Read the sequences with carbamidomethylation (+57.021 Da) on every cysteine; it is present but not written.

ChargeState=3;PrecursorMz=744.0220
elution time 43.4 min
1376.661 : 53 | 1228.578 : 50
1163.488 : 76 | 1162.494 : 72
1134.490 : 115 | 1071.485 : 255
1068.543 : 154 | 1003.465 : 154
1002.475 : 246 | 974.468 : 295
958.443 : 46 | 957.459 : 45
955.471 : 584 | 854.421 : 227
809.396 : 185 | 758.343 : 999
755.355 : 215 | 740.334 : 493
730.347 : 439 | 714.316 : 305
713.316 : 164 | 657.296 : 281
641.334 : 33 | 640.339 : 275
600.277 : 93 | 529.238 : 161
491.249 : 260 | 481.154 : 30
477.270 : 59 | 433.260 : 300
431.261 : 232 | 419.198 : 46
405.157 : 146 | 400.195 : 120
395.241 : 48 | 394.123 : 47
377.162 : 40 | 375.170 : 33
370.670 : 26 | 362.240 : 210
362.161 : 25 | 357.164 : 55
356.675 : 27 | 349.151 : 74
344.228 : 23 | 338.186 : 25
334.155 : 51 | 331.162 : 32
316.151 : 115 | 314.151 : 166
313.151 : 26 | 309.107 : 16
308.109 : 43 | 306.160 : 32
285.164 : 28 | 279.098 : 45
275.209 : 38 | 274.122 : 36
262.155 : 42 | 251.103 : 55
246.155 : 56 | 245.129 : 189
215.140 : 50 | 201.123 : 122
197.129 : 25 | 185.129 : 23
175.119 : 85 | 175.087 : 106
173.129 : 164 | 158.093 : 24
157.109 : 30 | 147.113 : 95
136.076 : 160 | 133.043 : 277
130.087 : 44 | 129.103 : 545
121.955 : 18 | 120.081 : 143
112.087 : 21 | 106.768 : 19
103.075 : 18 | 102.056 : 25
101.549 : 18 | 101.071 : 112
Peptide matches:
1. RQDEAGTPFCITVDYDSKK - high
Formula: C95H148N26O34S | Share of listed intensity explained: 71% | Cleavages seen: 16 of 18 | Protein: Glycine--tRNA ligase (glyQS, A0A0B7GZ58) | Protein positions: 398-416 | Neutral mass: 2229.044 Da
Ion assignments: [(758.34, "b7"), (955.47, "y8"), (129.10, "y1-H2O"), (740.33, "b7-H2O"), (730.35, "a7"), (974.47, "a9"), (657.30, "b6"), (133.04, "imm. C(cam)"), (640.34, "y5"), (1002.48, "b9"), (854.42, "y7"), (755.36, "y6"), (362.24, "y3"), (245.13, "int(PF)"), (173.13, "int(TV-CO)"), (529.24, "b4"), (136.08, "imm. Y"), (1068.54, "y9"), (405.16, "int(PFC)"), (120.08, "imm. F"), (201.12, "int(TV)"), (400.20, "b3"), (316.15, "int(TVD)"), (101.07, "imm. Q"), (147.11, "y1"), (600.28, "b5"), (1163.49, "b10 isotope"), (1162.49, "b10"), (477.27, "y4"), (251.10, "int(DY-CO)"), (215.14, "int(IT)"), (1228.58, "y10"), (394.12, "int(DYD)"), (419.20, "b8-H2O++"), (279.10, "int(DY)"), (130.09, "y1-NH3"), (308.11, "int(FC)"), (275.21, "y2"), (274.12, "int(CI)"), (375.17, "int(CIT)"), (331.16, "int(DSK)"), (481.15, "int(DYDS)"), (285.16, "b2"), (370.67, "b7-H2O++"), (313.15, "int(DSK-H2O)"), (197.13, "int(IT-H2O)"), (102.06, "imm. E"), (344.23, "y3-H2O"), (112.09, "imm. R-NH3")]

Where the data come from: Comparative genomics of bovine digital dermatitis treponemes, human treponemes and a bovine gastrointestinal treponeme, supported by shotgun proteomics of the sequenced strains grown in routine culture. Proteomes were used to confirm expression of genes unique to bovine strains, such as the phosphate utilisation cluster and the mannuronic acid sugar pathway. Conditions of this sample: material: cell pellet. Digestion: trypsin. Note that the instrument was Q Exactive.